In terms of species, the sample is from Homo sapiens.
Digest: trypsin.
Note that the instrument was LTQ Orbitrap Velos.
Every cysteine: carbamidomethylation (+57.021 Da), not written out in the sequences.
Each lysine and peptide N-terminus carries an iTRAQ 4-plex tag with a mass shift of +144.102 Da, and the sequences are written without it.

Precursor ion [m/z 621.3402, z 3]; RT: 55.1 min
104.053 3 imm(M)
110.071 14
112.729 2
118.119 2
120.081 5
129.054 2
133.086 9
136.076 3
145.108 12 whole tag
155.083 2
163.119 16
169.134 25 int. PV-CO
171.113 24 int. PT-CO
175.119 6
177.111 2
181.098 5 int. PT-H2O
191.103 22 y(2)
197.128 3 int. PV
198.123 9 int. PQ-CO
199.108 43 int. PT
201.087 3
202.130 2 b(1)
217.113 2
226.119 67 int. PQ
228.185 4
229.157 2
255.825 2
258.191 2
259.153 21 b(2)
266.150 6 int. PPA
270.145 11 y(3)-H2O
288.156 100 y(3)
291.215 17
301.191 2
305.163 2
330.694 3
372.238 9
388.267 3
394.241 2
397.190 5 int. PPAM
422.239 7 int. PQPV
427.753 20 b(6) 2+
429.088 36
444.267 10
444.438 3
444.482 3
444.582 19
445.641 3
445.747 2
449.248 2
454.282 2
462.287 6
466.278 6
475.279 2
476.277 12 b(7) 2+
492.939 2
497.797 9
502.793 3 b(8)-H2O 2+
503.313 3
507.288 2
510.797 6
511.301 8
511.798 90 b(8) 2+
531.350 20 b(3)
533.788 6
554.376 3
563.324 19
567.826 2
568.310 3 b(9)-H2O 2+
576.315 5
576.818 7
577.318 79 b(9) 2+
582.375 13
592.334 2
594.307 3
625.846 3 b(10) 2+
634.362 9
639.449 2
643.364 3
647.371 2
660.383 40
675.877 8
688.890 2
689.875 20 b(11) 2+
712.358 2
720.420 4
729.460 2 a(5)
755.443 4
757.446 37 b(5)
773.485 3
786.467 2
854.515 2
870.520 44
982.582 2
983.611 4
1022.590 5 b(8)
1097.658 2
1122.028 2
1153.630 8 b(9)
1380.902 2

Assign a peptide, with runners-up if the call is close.
GGKPEPPAMPQPVPTA (confidence 99%)